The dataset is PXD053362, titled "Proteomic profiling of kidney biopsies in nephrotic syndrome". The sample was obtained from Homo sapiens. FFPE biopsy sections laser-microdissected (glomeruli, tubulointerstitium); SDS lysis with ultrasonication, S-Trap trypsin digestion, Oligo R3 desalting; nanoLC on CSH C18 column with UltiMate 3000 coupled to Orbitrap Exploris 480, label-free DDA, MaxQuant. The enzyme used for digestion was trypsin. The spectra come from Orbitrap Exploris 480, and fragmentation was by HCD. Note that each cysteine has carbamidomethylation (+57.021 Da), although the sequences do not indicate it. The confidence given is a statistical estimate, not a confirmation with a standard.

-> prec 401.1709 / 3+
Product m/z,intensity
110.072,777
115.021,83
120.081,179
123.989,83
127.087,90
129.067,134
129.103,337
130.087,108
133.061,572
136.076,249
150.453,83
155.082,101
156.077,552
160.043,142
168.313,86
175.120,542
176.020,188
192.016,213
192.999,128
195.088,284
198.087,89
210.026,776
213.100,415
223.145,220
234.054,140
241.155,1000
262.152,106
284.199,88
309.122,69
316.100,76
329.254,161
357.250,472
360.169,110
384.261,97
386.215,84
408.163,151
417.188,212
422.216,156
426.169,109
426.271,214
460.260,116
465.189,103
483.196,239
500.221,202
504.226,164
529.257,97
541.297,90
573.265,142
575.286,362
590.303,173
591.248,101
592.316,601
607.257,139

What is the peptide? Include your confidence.
HGSGSGQSSGFGH
Posterior probability: 0.99

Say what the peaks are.
110.072 imm. H; 120.081 imm. F; 156.077 y1; 195.088 b2; 213.100 y2; 360.169 y3; 408.163 b5-18; 417.188 y4; 426.169 b5; 465.189 b6-18; 483.196 b6; 504.226 y5; 591.248 y6